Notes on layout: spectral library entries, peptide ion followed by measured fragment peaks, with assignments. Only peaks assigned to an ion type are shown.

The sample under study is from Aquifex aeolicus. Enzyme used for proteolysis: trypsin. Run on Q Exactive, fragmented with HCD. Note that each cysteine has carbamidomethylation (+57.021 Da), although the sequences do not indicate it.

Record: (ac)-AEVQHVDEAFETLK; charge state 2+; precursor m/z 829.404
(243.097;86.7) (b2+)
(260.197;37.7) (y2+)
(342.166;74.0) (b3+)
(361.245;52.3) (y3+)
(594.798;39.1) (y10++)
(595.305;42.4) (y10++ isotope)
(607.286;39.7) (b5+)
(650.316;33.6) (y11-NH3++)
(706.350;62.4) (b6+)
(708.351;29.6) (y12++)
(764.383;37.1) (y13-NH3++)
(820.421;46.5) (y7-NH3+)
(821.383;30.7) (b7+)
(837.444;33.6) (y7+)
(950.425;33.0) (b8+)
(952.469;100.0) (y8+)
(1021.453;83.6) (b9+)
(1051.537;74.3) (y9+)
(1188.600;94.5) (y10+)
(1299.613;37.8) (y11-NH3+)
Estimated probability: 0.99

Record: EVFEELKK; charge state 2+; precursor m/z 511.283
(201.123;70.4) (a2+)
(229.117;20.9) (b2+)
(275.208;29.8) (y2+)
(277.121;9.1) (int FE)
(388.293;12.0) (y3+)
(397.227;35.1) (y6++)
(502.276;95.6) (precursor-H2O++)
(517.337;21.1) (y4+)
(646.375;22.4) (y5+)
(793.450;100.0) (y6+)
Estimated probability: 0.99

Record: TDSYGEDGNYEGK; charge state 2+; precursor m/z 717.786
(186.124;7.0) (y2-H2O+)
(189.087;19.3) (a2+)
(204.134;19.6) (y2+)
(217.082;63.0) (b2+)
(286.103;26.7) (b3-H2O+)
(304.114;40.4) (b3+)
(315.169;9.7) (y3-H2O+)
(333.180;7.1) (y3+)
(496.243;9.3) (y4+)
(667.304;19.0) (y6+)
(782.332;24.1) (y7+)
(950.379;10.8) (y9-H2O+)
(968.395;100.0) (y9+)
(1131.461;26.5) (y10+)
(1218.492;22.1) (y11+)
Estimated probability: 0.99